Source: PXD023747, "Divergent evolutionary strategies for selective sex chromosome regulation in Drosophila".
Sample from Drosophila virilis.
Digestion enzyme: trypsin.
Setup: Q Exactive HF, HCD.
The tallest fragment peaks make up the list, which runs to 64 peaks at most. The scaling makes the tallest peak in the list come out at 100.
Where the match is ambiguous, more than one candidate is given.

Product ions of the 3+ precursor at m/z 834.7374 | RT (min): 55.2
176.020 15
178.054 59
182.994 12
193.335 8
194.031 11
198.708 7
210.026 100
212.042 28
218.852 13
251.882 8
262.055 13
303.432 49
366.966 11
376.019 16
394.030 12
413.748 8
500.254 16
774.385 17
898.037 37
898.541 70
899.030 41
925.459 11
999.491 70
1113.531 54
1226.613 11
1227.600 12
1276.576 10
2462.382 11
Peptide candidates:
  VVHPSFGSNMGIYNPQTNQQQR: toss-up, 60%
Assigned peaks: 774.385 (y6), 999.491 (y8 +PQ), 500.254 (y8^2), 925.459 (b9), 1113.531 (b11 +MG), 1226.613 (b12 +I)